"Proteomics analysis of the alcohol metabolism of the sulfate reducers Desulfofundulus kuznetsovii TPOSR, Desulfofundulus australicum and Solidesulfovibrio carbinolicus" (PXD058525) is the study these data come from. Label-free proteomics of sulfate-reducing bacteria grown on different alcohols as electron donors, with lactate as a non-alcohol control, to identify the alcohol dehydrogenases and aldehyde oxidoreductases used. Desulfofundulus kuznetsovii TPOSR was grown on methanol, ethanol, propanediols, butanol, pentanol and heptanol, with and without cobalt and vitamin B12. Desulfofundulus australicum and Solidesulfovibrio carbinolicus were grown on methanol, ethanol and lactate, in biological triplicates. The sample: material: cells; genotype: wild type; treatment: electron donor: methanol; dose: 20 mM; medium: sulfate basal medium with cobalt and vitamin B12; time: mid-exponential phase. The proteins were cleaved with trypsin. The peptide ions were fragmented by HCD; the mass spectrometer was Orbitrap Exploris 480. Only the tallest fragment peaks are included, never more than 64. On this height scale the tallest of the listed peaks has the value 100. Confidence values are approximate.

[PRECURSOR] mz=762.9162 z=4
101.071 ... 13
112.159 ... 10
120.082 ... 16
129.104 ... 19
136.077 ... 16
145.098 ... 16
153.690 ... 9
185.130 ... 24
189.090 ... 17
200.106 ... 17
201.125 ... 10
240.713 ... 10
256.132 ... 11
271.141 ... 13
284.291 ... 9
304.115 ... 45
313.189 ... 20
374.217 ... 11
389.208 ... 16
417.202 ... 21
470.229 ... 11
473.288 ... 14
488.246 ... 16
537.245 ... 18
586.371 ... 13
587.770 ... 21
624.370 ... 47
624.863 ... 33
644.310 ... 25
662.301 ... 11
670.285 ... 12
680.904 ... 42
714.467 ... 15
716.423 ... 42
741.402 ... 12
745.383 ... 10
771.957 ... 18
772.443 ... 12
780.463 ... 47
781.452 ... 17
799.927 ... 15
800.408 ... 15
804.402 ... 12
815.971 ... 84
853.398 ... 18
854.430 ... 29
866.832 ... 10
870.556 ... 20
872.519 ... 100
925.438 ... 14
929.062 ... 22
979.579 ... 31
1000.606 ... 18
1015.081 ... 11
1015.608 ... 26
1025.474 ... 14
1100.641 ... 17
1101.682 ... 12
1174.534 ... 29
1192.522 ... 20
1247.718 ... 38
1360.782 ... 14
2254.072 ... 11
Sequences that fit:
1. TSDIAGDGTTTATILAQAIFTEGVKLVAAGR: 0.99
Modified residues: none
Elemental formula: C132H222N36O46
Mass error: +7.1 ppm
Explained intensity: 62%
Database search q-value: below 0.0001
Protein: Chaperonin GroEL (groL, A0A4V0YRB5)
Stretches of unproven order: T1-S2, G6-A12, T21-E22, G23-V24, A28-R31
Peak identities:
101.07  imm Q
120.08  imm F
185.13  internal IA
189.09  b2
200.11  internal AQ
271.14  internal AQA
304.12  b3
313.19  internal LAQ
374.22  y4
389.21  a4
417.20  b4
470.23  b5-H2O
473.29  y5
488.25  b5
586.37  y6
624.37  y12^2
680.90  y13^2
714.47  y7
716.42  y14^2
780.46  y15^2
815.97  y16^2
870.56  y9
872.52  y17^2
929.06  y18^2
979.58  y19^2
1100.64  y11
1174.53  b13-H2O
1192.52  b13
1247.72  y12
1360.78  y13